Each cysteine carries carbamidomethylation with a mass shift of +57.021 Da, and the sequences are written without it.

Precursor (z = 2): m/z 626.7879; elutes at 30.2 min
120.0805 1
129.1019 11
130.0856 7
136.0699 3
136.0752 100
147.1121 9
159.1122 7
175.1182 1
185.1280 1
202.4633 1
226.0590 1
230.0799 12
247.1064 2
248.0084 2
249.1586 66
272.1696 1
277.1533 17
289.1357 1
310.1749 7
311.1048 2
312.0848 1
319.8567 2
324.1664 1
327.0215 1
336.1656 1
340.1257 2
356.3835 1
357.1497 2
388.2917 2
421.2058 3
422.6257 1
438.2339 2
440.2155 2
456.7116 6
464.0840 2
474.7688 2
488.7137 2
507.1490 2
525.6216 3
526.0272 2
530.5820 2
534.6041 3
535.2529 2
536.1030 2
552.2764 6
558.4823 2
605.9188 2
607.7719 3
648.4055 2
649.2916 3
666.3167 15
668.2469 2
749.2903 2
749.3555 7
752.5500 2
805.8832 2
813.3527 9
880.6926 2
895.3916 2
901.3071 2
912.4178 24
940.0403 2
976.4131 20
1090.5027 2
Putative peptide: YLYM(ox)NNQYK - secure, 99%
Modified residues: oxidation on M4
Chemical formula: C57H81N13O17S
Theoretical neutral mass: 1251.5594 Da
Error: +1.5 ppm
Matched intensity: 78%
Protein's organism: Saccharomyces cerevisiae
Fragment ions: 147.1121 y1; 310.1749 y2; 438.2339 y3; 552.2764 y4; 666.3167 y5; 813.3527 y6; 976.4131 y7; 488.7137 y7(2+); 277.1533 b2; 440.2155 b3; 129.1019 y1-18; 130.0856 y1-17; 421.2058 y3-17; 535.2529 y4-17; 649.2916 y5-17; 749.3555 y6-64; 912.4178 y7-64; 456.7116 y7-64(2+); 249.1586 a2; 311.1048 internal YM(ox); 357.1497 internal NNQ; 136.0752 imm(Y)

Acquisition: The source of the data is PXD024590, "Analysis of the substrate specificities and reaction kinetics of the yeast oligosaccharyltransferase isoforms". organism=Saccharomyces cerevisiae. Digestion of the proteins employed trypsin. Fragmentation: HCD; instrument: Q Exactive.